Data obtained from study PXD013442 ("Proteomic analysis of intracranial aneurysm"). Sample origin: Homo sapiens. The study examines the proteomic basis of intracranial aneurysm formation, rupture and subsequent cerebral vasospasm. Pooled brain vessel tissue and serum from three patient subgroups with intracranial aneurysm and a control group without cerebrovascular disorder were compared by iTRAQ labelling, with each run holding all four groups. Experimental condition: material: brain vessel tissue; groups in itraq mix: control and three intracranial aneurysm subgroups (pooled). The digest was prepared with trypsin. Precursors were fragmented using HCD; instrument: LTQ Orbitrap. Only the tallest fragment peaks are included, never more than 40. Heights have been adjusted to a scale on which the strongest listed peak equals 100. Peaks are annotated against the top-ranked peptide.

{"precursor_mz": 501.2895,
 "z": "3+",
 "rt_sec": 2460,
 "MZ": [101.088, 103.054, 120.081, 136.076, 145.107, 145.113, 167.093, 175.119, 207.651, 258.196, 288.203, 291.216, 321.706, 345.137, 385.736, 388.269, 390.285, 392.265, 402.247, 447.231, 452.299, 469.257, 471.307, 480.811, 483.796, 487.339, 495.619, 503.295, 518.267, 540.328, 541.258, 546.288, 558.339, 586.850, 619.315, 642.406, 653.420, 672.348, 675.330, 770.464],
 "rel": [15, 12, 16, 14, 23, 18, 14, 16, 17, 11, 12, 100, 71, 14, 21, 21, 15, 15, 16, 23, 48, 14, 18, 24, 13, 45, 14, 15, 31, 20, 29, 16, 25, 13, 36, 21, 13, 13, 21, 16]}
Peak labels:
mz,ion
175.119,y1
447.231,y4
518.267,y5
619.315,y6
258.196,b1
207.651,b2^2
642.406,b4
321.706,b4^2
770.464,b5
385.736,b5^2
483.796,b7-H2O^2
495.619,p-NH3^3
145.107,cleaved tag
Match: (itraq4)-LRLDQLTANSAR (0.99)
Modifications: an iTRAQ 4-plex tag on the N-terminus | Error: -1.8 ppm | Intensity explained: 35% | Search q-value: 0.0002 | Protein: Glial fibrillary acidic protein (GFAP, P14136) | Location: 125-136 | Order not fixed by the main ion series: L3-D4, N9-A11